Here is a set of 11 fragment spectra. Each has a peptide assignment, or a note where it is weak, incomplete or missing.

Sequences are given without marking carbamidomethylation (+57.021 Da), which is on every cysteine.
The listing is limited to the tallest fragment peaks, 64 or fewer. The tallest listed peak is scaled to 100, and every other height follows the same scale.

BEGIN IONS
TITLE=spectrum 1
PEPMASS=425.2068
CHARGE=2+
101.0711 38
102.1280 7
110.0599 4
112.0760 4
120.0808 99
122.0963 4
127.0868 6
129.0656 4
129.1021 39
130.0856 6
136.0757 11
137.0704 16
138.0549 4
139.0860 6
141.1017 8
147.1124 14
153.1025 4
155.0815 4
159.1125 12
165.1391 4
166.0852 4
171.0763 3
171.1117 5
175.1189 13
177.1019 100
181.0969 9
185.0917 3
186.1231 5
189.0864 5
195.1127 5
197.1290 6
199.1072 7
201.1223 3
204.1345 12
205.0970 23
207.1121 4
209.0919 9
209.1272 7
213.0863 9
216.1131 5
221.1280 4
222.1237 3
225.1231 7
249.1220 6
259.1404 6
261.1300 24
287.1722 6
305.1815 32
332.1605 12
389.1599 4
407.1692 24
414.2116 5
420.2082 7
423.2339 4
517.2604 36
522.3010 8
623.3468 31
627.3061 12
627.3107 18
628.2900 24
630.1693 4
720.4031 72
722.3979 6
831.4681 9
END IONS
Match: GFQPDTGK
Reliability: 0.95
Alternatives: -
Matched intensity: 53%
Assigned peaks: 147.1124 -> y1 | 204.1345 -> y2 | 305.1815 -> y3 | 420.2082 -> y4 | 517.2604 -> y5 | 205.0970 -> b2 | 129.1021 -> y1-H2O | 130.0856 -> y1-NH3 | 186.1231 -> y2-H2O | 287.1722 -> y3-H2O | 627.3107 -> y6-H2O | 628.2900 -> y6-NH3 | 177.1019 -> a2 | 185.0917 -> int. PD-CO | 213.0863 -> int. PD | 101.0711 -> imm(Q) | 120.0808 -> imm(F)

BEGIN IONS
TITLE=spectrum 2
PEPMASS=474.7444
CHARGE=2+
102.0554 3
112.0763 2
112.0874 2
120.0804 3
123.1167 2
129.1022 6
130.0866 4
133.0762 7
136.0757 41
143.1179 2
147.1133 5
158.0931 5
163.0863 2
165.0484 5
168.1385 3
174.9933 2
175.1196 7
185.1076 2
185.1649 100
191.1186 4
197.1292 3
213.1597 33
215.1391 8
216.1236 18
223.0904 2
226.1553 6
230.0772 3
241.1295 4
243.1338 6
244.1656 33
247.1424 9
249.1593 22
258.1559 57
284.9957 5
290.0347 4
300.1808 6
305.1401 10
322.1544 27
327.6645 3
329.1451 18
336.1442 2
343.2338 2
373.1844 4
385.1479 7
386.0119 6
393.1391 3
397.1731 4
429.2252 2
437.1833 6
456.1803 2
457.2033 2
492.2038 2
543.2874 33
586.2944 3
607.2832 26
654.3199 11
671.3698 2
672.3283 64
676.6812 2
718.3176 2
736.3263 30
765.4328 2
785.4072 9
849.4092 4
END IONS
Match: VLEGIDM[Oxidation]R
Reliability: 0.90
Alternatives: -
Matched intensity: 56%
Assigned peaks: 175.1196 -> y1 | 322.1544 -> y2 | 437.1833 -> y3 | 607.2832 -> y5 | 736.3263 -> y6 | 849.4092 -> y7 | 213.1597 -> b2 | 158.0931 -> y1-NH3 | 258.1559 -> y2-CH4SO | 373.1844 -> y3-CH4SO | 543.2874 -> y5-CH4SO | 672.3283 -> y6-CH4SO | 718.3176 -> y6-H2O | 185.1649 -> a2 | 102.0554 -> imm(E) | 112.0874 -> imm(R-NH3)

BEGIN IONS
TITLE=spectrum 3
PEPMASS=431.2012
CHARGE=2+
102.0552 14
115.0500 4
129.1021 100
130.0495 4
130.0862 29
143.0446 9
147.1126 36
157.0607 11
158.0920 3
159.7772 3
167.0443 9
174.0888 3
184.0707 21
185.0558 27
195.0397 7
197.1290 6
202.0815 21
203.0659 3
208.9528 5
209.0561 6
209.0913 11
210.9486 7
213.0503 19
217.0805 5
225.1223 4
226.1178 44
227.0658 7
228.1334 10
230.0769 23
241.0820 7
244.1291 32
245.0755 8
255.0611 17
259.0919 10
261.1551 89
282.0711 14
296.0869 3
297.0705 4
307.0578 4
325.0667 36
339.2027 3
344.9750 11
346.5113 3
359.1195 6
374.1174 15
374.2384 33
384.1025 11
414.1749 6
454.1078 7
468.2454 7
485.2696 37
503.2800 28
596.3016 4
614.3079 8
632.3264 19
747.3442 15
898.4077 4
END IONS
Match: NDEELNK
Reliability: 0.95
Alternatives: -
Matched intensity: 64%
Assigned peaks: 147.1126 -> y1 | 261.1551 -> y2 | 374.2384 -> y3 | 503.2800 -> y4 | 632.3264 -> y5 | 747.3442 -> y6 | 230.0769 -> b2 | 359.1195 -> b3 | 129.1021 -> y1-H2O | 130.0862 -> y1-NH3 | 244.1291 -> y2-NH3 | 485.2696 -> y4-H2O | 614.3079 -> y5-H2O | 213.0503 -> b2-NH3 | 202.0815 -> a2 | 217.0805 -> int. DE-CO | 227.0658 -> int. DE-H2O | 228.1334 -> int. LN | 241.0820 -> int. EE-H2O | 245.0755 -> int. DE | 259.0919 -> int. EE | 374.1174 -> int. DEE | 102.0552 -> imm(E)

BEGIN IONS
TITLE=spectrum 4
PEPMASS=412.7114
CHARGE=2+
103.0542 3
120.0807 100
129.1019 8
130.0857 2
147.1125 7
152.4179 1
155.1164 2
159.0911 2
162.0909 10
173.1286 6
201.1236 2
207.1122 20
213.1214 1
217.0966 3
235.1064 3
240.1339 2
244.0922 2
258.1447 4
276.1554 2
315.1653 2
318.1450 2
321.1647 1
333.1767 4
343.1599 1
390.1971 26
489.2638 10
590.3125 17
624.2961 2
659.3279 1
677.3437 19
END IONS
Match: FSTVGGEK
Reliability: 0.99
Alternatives: -
Matched intensity: 91%
Assigned peaks: 147.1125 -> y1 | 276.1554 -> y2 | 333.1767 -> y3 | 390.1971 -> y4 | 489.2638 -> y5 | 590.3125 -> y6 | 677.3437 -> y7 | 235.1064 -> b2 | 129.1019 -> y1-H2O | 130.0857 -> y1-NH3 | 258.1447 -> y2-H2O | 315.1653 -> y3-H2O | 659.3279 -> y7-H2O | 217.0966 -> b2-H2O | 318.1450 -> b3-H2O | 207.1122 -> a2 | 173.1286 -> int. TV-CO | 201.1236 -> int. TV | 244.0922 -> int. GGE | 343.1599 -> int. VGGE | 120.0807 -> imm(F)

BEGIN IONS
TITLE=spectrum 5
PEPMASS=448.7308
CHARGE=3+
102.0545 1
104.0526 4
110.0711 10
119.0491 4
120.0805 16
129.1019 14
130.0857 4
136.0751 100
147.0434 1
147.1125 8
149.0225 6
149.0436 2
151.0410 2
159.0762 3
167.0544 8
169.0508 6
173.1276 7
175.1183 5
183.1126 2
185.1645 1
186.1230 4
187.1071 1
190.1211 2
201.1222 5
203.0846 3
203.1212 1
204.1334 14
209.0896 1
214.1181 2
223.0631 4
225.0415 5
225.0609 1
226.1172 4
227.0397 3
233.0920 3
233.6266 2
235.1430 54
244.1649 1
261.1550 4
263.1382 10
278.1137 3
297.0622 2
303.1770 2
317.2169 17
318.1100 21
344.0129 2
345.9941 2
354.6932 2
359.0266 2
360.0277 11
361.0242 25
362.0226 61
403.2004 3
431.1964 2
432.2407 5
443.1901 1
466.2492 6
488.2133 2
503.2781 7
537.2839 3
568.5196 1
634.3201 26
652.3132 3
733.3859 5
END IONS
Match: no peptide assigned

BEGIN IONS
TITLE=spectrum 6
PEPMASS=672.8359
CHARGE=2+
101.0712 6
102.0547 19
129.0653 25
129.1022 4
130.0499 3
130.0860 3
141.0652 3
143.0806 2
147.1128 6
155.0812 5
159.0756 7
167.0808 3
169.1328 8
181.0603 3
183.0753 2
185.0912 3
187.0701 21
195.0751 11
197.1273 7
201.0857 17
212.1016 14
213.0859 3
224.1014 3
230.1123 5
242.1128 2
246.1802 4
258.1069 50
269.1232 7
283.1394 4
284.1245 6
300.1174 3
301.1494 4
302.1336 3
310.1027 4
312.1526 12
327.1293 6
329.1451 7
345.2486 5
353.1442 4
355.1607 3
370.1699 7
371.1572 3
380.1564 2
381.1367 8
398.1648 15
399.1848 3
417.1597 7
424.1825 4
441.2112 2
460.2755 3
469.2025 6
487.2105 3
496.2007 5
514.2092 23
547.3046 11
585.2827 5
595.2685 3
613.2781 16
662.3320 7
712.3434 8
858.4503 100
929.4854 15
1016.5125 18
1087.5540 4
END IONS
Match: no confident match

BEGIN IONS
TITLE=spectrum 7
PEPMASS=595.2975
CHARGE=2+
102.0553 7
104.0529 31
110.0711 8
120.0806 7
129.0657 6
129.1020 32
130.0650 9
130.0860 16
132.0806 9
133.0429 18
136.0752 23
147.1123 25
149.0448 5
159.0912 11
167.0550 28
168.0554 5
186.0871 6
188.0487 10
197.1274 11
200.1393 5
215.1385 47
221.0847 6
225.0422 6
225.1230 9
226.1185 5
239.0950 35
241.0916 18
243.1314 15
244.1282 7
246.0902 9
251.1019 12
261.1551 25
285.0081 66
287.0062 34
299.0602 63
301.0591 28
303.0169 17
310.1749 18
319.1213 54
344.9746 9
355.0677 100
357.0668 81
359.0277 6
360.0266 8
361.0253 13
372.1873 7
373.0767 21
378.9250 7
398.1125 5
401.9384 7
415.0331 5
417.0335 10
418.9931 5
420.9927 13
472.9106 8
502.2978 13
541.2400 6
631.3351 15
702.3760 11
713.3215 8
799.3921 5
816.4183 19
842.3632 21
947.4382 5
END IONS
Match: ELMNAELQNK
Reliability: 0.99
Alternatives: -
Matched intensity: 25%
Assigned peaks: 147.1123 -> y1 | 261.1551 -> y2 | 502.2978 -> y4 | 631.3351 -> y5 | 702.3760 -> y6 | 816.4183 -> y7 | 243.1314 -> b2 | 129.1020 -> y1-H2O | 130.0860 -> y1-NH3 | 244.1282 -> y2-NH3 | 372.1873 -> y3-NH3 | 799.3921 -> y7-NH3 | 225.1230 -> b2-H2O | 541.2400 -> b5-H2O | 102.0553 -> a1 | 215.1385 -> a2 | 104.0529 -> imm(M)

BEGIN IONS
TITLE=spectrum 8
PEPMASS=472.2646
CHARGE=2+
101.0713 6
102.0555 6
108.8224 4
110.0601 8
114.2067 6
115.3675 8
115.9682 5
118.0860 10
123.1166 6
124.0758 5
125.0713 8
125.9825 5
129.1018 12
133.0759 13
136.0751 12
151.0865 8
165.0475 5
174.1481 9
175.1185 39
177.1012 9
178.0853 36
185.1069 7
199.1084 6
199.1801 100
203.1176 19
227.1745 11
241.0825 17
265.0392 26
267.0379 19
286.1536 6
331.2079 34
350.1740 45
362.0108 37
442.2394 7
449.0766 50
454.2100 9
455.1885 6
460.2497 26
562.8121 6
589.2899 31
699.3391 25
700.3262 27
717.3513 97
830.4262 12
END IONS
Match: LIQEEGVR
Reliability: 0.98
Alternatives: -
Matched intensity: 55%
Assigned peaks: 175.1185 -> y1 | 331.2079 -> y3 | 460.2497 -> y4 | 589.2899 -> y5 | 717.3513 -> y6 | 830.4262 -> y7 | 227.1745 -> b2 | 442.2394 -> y4-H2O | 699.3391 -> y6-H2O | 700.3262 -> y6-NH3 | 350.1740 -> y6-H2O++ | 199.1801 -> a2 | 101.0713 -> imm(Q) | 102.0555 -> imm(E)

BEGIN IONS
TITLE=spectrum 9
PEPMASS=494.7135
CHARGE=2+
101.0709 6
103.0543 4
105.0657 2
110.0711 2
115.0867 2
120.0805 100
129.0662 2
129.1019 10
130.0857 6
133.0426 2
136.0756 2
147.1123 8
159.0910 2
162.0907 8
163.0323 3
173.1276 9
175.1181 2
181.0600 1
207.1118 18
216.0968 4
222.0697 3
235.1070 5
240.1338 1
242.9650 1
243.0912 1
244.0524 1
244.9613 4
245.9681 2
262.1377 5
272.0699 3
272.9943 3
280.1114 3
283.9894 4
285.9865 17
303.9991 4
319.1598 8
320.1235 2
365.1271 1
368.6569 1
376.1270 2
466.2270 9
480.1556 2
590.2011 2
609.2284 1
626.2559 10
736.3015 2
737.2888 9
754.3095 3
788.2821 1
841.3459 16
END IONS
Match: FSQCFGDK
Reliability: 0.99
Alternatives: -
Matched intensity: 72%
Assigned peaks: 147.1123 -> y1 | 262.1377 -> y2 | 319.1598 -> y3 | 466.2270 -> y4 | 626.2559 -> y5 | 754.3095 -> y6 | 841.3459 -> y7 | 235.1070 -> b2 | 129.1019 -> y1-H2O | 130.0857 -> y1-NH3 | 609.2284 -> y5-NH3 | 736.3015 -> y6-H2O | 737.2888 -> y6-NH3 | 368.6569 -> y6-H2O++ | 207.1118 -> a2 | 216.0968 -> int. SQ | 320.1235 -> int. FGD | 365.1271 -> int. CFG | 376.1270 -> int. SQC | 480.1556 -> int. CFGD | 101.0709 -> imm(Q) | 120.0805 -> imm(F) | 133.0426 -> imm(C(cam))

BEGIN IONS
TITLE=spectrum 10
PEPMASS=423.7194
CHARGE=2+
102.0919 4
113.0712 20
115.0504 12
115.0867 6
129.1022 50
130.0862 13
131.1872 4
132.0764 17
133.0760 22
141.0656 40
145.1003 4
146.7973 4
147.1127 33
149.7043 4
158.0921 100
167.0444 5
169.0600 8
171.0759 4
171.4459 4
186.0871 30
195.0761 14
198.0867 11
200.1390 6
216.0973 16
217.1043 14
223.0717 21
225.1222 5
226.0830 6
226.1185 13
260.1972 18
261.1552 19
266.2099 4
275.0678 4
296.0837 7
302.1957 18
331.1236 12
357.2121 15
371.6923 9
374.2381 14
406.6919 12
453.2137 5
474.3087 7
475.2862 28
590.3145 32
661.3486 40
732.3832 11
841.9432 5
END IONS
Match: NAAESNLK
Reliability: 0.90
Alternatives: -
Matched intensity: 50%
Assigned peaks: 147.1127 -> y1 | 260.1972 -> y2 | 374.2381 -> y3 | 590.3145 -> y5 | 661.3486 -> y6 | 732.3832 -> y7 | 186.0871 -> b2 | 129.1022 -> y1-H2O | 130.0862 -> y1-NH3 | 357.2121 -> y3-NH3 | 169.0600 -> b2-NH3 | 158.0921 -> a2 | 331.1236 -> int. ESN

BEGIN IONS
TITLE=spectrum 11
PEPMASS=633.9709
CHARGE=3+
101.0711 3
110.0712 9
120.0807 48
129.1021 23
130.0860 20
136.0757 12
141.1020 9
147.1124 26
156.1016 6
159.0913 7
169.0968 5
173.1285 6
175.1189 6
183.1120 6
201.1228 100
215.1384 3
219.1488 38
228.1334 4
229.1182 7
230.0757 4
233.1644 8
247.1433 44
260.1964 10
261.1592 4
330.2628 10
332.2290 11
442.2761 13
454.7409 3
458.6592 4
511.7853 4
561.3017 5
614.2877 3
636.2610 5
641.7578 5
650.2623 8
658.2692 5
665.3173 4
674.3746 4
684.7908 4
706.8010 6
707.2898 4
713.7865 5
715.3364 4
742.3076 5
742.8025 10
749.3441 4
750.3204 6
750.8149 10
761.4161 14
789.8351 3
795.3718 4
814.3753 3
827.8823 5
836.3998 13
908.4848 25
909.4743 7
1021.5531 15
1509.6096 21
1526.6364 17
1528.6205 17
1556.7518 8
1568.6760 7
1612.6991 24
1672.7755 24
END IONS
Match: unknown

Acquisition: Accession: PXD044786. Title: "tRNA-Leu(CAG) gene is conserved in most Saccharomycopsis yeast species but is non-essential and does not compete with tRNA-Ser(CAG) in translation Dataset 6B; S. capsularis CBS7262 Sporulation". Sampled organism(s): Saccharomycopsis capsularis. Cells scraped from YM agar after 24 days at 25°C; PreOmics iST lysis and LysC/trypsin digestion, with or without iST pseudo-fractionation; nanoLC C18 with 60 or 180 min gradient; Q Exactive DDA top-12 HCD. The digestion used trypsin. The mass spectrometer used for acquisition was Q Exactive. The software merged each recognised isotope cluster into one peak at charge 1.